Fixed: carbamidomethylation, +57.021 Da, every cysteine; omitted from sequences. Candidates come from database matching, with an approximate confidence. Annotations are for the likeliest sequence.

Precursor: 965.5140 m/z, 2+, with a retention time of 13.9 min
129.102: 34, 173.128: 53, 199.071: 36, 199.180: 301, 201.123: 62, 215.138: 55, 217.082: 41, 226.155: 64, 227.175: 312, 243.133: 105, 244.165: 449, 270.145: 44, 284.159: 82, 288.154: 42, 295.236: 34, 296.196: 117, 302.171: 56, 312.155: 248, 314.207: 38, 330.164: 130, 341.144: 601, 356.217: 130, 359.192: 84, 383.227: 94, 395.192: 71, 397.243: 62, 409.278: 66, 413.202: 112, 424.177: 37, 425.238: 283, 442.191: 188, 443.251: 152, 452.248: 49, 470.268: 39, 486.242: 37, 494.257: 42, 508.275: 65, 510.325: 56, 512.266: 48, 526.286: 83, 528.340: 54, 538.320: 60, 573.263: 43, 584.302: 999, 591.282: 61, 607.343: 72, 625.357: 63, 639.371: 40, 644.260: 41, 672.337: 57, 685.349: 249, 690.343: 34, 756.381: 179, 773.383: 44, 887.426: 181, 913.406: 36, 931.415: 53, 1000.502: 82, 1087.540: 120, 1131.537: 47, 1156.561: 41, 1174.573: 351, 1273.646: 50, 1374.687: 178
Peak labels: y2 +PK at 244.165 | y3 +D at 359.192 | y5 +PQ at 584.302 | y6 +T at 685.349 | y7 +A at 756.381 | y8 +M at 887.426 | y9 +L at 1000.502 | y10 +S at 1087.540 | y11 +S at 1174.573 | y12 +V at 1273.646 | y13 +T at 1374.687 | b2 +IL at 227.175 | b3 +E at 356.217 | b4 +S at 443.251 | y1-H2O at 129.102 | y2-H2O at 226.155 | y11-H2O at 1156.561 | b4-H2O at 425.238 | b5-H2O at 538.320 | b6-H2O at 639.371 | a2 at 199.180 | int SI-CO at 173.128 | int ES-H2O at 199.071 | int SI at 201.123 | int IT at 215.138 | int ES at 217.082 | int LE at 243.133 | int ATP at 270.145 | int SIT-H2O at 284.159 | int TVS at 288.154 | int ITV-H2O at 296.196 | int SIT at 302.171 | int LES-H2O at 312.155 | int ITV at 314.207 | int LES at 330.164 | int PQD at 341.144 | int TPQD at 442.191
Best hit: ILESITVSSLMATPQDPK
Estimated probability: 0.99
Elemental formula: C84H144N20O29S
Calculated mass: 1929.0129 Da
Precursor mass error: +0.3 ppm
Matched intensity: 81%
Bond coverage: 14 of 17
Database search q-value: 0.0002
Order taken from the database: P14-Q15, P17-K18

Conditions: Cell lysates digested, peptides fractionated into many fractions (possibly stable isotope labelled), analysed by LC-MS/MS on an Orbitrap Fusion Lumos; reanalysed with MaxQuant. Experimental condition: material: cells. Proteins were cut into peptides with trypsin. MS used: Orbitrap Fusion Lumos.